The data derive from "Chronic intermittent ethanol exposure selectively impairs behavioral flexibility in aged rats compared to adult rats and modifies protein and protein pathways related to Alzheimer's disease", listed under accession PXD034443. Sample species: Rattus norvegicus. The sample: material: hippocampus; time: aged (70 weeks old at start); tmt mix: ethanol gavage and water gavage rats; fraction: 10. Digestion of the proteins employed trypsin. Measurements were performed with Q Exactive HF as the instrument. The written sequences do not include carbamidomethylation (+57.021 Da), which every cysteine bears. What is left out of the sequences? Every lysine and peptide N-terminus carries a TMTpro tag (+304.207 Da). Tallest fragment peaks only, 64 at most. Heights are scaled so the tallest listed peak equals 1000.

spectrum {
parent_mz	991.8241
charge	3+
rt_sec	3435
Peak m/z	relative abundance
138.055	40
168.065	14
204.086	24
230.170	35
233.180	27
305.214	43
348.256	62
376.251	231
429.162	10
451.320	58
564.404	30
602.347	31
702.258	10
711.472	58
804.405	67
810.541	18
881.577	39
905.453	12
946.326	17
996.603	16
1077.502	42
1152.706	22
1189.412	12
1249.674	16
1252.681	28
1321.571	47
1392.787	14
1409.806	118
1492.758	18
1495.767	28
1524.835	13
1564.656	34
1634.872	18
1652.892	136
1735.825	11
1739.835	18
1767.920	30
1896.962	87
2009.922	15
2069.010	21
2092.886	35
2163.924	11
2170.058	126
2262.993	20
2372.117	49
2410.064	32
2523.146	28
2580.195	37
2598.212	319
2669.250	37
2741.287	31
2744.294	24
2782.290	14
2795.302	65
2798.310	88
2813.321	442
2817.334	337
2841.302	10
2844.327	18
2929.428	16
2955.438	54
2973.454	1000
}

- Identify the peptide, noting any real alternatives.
  APESDTGDEDQDQERDAVFLK - confident

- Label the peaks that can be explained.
  y1 +K (451.320), y2 +L (564.404), y3 +F (711.472), y4 +V (810.541), y5 +A (881.577), y6 +D (996.603), y7 +R (1152.706), y9 +QE (1409.806), y10 +D (1524.835), y11 +Q (1652.892), y12 +D (1767.920), y13 +E (1896.962), y15 +GD (2069.010), y16 +T (2170.058), y18 +SD (2372.117), y20 +PE (2598.212), b1 +A (376.251), b3 +PE (602.347), b5 +SD (804.405), b6 +T (905.453), b8 +GD (1077.502), b10 +ED (1321.571), b12 +QD (1564.656), b16 (2092.886), b17 +A (2163.924), b18 +V (2262.993), b19 +F (2410.064), b20 +L (2523.146), y9-NH3 (1392.787), y11-H2O (1634.872), y20-H2O (2580.195), a1 (348.256), prec (2973.454), internal PESD (429.162), cleaved tag (305.214)

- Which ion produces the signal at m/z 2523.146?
  m/z 2523.146 is b20: the first 20 residues (APESDTGDEDQDQERDAVFL), charge 1+.

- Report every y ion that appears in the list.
  y1, y2, y3, y4, y5, y6, y7, y9, y10, y11, y12, y13, y15, y16, y18 and y20.

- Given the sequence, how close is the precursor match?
  The calculated value is m/z 991.8238, and the resulting error is +0.3 ppm.